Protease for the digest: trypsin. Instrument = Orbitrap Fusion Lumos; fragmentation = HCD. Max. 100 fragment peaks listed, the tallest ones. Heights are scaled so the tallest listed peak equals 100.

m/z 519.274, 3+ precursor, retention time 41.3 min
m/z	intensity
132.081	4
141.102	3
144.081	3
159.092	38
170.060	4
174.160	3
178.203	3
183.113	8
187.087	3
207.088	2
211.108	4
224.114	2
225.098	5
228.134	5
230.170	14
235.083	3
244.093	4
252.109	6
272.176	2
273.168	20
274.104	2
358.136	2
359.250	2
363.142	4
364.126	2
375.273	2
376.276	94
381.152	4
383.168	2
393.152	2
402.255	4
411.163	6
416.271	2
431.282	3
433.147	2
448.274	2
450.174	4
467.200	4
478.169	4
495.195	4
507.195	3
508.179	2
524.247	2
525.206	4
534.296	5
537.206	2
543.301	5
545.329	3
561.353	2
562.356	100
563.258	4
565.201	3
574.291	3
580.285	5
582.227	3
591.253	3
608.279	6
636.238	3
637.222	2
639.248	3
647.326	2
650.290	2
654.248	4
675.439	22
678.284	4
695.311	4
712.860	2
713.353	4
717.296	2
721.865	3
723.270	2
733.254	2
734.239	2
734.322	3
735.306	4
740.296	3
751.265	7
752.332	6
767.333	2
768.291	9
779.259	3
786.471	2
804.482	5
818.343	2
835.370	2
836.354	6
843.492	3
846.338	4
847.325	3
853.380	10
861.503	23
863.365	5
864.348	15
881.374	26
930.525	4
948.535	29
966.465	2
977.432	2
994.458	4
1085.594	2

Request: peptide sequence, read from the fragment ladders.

Converting the precursor at m/z 519.274 (3+) to neutral mass gives 1554.800 Da.

y-ion ladder, read starting at the C-terminus, from H2O plus a proton (19.018):
y1 376.276: +357.258 = K(+229.16)
y2 562.356: +186.080 = W
y3 675.439: +113.083 = L/I
y4 804.482: +129.043 = E
y5 861.503: +57.021 = G
y6 948.535: +87.032 = S
y7 1085.594: +137.059 = H
Last y ion to whole peptide (MH+): 470.21 = a gap, not read here

b series, N-terminal end first, starting from the mass of a proton (1.007):
b2 228.134: +227.127 = a mass that would fit A + R, or L/I + N, or Q + V
b? 608.279: +380.145 = a gap, not read here
b? 695.311: +87.032 = S
b? 752.332: +57.021 = G
b? 881.374: +129.042 = E
b? 994.458: +113.084 = L/I
MH+ less water exceeds the last b ion by 543.34, corresponding to a mass that would fit K(+229.16) + W

Across the two ladders, b 228.134 to the complement of y 1085.594: 243.09 = a mass that would fit D + Q, or E + N, or G + W

Sequence with mass gaps: [227.127 Da][243.09 Da]HSGELWK[+229.1629]. Any L could be I.

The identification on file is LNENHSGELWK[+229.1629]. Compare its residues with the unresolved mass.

227.127 Da is LN, whose residues add up to 227.127.
243.09 Da is EN, whose residues add up to 243.086.
Peptide mass: 1554.799 Da (calculated).

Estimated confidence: very high
Annotation: 159.092 [imm W], 207.088 [internal-HS-H2O], 211.108 [b2-NH3], 224.114 [internal-NH-CO], 225.098 [internal-HS], 228.134 [b2], 230.170 [cleaved tag], 244.093 [internal-NE], 252.109 [internal-NH], 273.168 [y2-NH3^2+], 274.104 [internal-SGE], 358.136 [internal-NEN], 359.250 [y1-NH3], 363.142 [internal-ENH-H2O], 376.276 [y1], 381.152 [internal-ENH], 411.163 [internal-HSGE], 495.195 [internal-NENH], 534.296 [y7-H2O^2+], 543.301 [y7^2+], 545.329 [y2-NH3], 562.356 [y2], 580.285 [a5], 591.253 [b5-NH3], 608.279 [b5], 675.439 [y3], 678.284 [b6-NH3], 695.311 [b6], 712.860 [y10-H2O^2+], 713.353 [y10-NH3^2+], 721.865 [y10^2+], 734.322 [b7-H2O], 735.306 [b7-NH3], 752.332 [b7], 786.471 [y4-H2O], 804.482 [y4], 843.492 [y5-H2O], 853.380 [a8], 861.503 [y5], 863.365 [b8-H2O], 864.348 [b8-NH3], 881.374 [b8], 930.525 [y6-H2O], 948.535 [y6], 966.465 [a9], 977.432 [b9-NH3], 994.458 [b9], 1085.594 [y7]